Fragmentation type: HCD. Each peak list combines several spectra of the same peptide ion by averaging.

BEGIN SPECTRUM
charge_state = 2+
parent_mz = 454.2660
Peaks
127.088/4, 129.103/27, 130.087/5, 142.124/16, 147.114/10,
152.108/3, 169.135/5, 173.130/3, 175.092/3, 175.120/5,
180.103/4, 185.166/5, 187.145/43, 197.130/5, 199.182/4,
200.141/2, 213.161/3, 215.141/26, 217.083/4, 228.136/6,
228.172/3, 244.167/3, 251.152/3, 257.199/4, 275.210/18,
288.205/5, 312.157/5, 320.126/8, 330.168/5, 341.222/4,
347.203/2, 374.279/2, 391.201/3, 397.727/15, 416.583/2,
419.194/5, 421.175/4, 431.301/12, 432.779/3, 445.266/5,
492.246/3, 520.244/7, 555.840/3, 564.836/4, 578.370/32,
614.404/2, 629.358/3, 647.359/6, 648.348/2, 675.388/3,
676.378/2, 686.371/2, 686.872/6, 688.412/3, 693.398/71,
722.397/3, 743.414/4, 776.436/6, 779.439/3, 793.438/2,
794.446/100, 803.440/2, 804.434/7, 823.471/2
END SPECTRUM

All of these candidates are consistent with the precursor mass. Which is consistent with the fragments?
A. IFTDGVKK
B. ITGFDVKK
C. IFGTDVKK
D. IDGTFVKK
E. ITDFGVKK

E (ITDFGVKK).

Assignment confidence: 0.99
Peak identities: 129.103 = y(1)-H2O | 130.087 = y(1)-NH3 | 147.114 = y(1) | 187.145 = a(2) | 197.130 = b(2)-H2O | 215.141 = b(2) | 217.083 = int TD | 228.172 = int VK | 257.199 = y(2)-H2O | 275.210 = y(2) | 312.157 = b(3)-H2O | 320.126 = int DFG | 330.168 = b(3) | 347.203 = y(6)++ | 374.279 = y(3) | 397.727 = y(7)++ | 419.194 = int DFGV | 421.175 = int TDFG | 431.301 = y(4) | 445.266 = precursor-H2O++ | 578.370 = y(5) | 675.388 = y(6)-H2O | 676.378 = y(6)-NH3 | 693.398 = y(6) | 743.414 = b(7)-H2O | 776.436 = y(7)-H2O | 794.446 = y(7)